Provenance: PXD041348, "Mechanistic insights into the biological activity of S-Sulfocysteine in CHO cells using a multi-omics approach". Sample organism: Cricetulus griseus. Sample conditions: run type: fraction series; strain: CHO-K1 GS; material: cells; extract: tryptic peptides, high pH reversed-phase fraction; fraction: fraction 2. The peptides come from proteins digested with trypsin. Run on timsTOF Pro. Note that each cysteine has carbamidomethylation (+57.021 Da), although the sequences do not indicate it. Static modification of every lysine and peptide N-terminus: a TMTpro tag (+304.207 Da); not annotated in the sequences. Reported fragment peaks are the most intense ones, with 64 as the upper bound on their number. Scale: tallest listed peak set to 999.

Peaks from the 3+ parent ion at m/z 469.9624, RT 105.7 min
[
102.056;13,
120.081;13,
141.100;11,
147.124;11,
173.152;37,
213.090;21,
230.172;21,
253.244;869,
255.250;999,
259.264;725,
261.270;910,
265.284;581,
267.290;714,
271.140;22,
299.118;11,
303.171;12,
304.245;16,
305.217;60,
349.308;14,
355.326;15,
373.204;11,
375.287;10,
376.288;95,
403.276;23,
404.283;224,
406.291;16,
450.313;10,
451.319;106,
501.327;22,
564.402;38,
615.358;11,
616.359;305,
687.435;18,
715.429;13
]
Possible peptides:
#1 VPDVELK	0.90
Precursor error: +1.7 ppm | Intensity explained: 14%
Identified fragments:
mz,ion
616.359,b3+
404.283,b1+
451.319,y1+
376.288,a1+
564.402,y2+
687.435,a4+
102.056,imm(E)
715.429,b4+